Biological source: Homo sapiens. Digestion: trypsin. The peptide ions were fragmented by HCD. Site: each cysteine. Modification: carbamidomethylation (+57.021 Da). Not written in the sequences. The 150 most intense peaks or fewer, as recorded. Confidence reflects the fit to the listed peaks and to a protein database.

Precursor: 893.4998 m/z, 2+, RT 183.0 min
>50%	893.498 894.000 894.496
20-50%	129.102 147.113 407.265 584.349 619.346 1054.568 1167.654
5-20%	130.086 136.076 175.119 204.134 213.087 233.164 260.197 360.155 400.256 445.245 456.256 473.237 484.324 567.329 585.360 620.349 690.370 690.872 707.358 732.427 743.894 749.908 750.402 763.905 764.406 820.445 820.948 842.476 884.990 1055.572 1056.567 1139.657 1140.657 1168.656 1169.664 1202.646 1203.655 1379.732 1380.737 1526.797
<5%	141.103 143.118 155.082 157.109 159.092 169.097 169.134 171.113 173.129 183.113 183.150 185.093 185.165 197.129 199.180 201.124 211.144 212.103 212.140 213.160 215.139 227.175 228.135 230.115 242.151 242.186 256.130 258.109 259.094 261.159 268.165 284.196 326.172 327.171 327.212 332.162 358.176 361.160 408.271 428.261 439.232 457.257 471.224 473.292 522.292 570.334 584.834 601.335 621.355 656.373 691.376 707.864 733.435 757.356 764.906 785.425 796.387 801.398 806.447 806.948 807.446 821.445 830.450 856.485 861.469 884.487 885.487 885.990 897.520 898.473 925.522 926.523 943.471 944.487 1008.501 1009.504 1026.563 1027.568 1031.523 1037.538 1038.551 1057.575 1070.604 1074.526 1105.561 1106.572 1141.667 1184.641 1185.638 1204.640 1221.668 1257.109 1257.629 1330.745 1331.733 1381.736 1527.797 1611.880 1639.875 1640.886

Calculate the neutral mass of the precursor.
By the relation M = (m/z − 1.00728) × 2, M is 1784.985 Da.

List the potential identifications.
RGIEKPPFELPDFIK (99%)

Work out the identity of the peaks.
{"129.102": "y1-H2O", "130.086": "y1-NH3", "143.118": "internal GI-CO", "147.113": "y1", "171.113": "internal GI", "183.150": "internal LP-CO", "185.093": "internal PD-CO", "211.144": "internal LP", "213.087": "internal PD", "233.164": "internal FI-CO", "242.186": "y2-H2O", "260.197": "y2", "261.159": "internal FI", "326.172": "internal LPD", "327.212": "b3", "360.155": "internal PDF", "361.160": "internal PDF iso1", "407.265": "y3", "408.271": "y3 iso1", "428.261": "a4", "439.232": "b4-NH3", "456.256": "b4", "457.257": "b4 iso1", "471.224": "internal PPFE", "473.237": "internal LPDF", "522.292": "y4", "567.329": "b5-NH3", "584.349": "b5", "601.335": "y5-H2O", "619.346": "y5", "620.349": "y5 iso1", "621.355": "y5 iso2", "690.370": "b12++", "690.872": "b12++ iso1", "691.376": "b12++ iso2", "732.427": "y6", "733.435": "y6 iso1", "763.905": "b13++", "764.406": "b13++ iso1", "764.906": "b13++ iso2", "806.447": "y14-H2O++", "806.948": "y14-H2O++ iso1", "807.446": "y14-H2O++ iso2", "820.445": "b14++", "820.948": "b14++ iso1", "821.445": "b14++ iso2", "861.469": "y7", "884.487": "parent-H2O++", "884.990": "parent-NH3++", "885.487": "parent-NH3++ iso1", "885.990": "parent-NH3++ iso2", "893.498": "parent++", "894.000": "parent++ iso1", "894.496": "parent++ iso2", "925.522": "b8", "926.523": "b8 iso1", "1037.538": "b9-NH3", "1038.551": "b9-NH3 iso1", "1054.568": "b9", "1055.572": "b9 iso1", "1056.567": "b9 iso2", "1057.575": "b9 iso3", "1139.657": "a10", "1140.657": "a10 iso1", "1141.667": "a10 iso2", "1167.654": "b10", "1168.656": "b10 iso1", "1169.664": "b10 iso2", "1184.641": "y10-H2O", "1185.638": "y10-H2O iso1", "1202.646": "y10", "1203.655": "y10 iso1", "1330.745": "y11", "1379.732": "b12", "1380.737": "b12 iso1", "1381.736": "b12 iso2", "1526.797": "b13", "1527.797": "b13 iso1", "1611.880": "y14-H2O", "1639.875": "b14", "1640.886": "b14 iso1"}

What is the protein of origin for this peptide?
Splicing factor 3B subunit 2 (SF3B2, Q13435), residues 515 to 529.

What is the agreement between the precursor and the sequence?
The calculated m/z equals 893.4985; accordingly, the error equals +1.4 ppm.